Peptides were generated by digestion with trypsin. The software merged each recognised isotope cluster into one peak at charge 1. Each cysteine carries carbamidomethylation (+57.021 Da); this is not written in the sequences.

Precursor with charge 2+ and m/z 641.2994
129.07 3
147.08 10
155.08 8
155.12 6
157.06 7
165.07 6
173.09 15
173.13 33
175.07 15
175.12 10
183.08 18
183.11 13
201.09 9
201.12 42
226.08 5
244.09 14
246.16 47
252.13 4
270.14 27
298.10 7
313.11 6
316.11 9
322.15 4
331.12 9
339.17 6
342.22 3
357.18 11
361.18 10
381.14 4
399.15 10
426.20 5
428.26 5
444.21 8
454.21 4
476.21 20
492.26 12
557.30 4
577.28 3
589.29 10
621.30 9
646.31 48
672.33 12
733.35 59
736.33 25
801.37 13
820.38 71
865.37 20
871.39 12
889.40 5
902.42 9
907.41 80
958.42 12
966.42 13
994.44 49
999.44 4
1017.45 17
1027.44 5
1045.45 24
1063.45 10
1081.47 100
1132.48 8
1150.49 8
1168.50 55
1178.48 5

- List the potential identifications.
  LSSSSSSGIDDAR (confident, 99%)

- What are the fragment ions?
  147.08: SS-CO internal, 157.06: SS-H2O internal, 173.13: a2, 175.07: SS internal, 175.12: y1, 183.11: b2-H2O, 201.12: b2, 246.16: y2, 270.14: b3-H2O, 357.18: b4-H2O, 361.18: y3, 444.21: b5-H2O, 454.21: y9++, 476.21: y4, 589.29: y5, 646.31: y6, 733.35: y7, 820.38: y8, 889.40: y9-H2O, 907.41: y9, 994.44: y10, 1063.45: y11-H2O, 1081.47: y11, 1150.49: y12-H2O, 1168.50: y12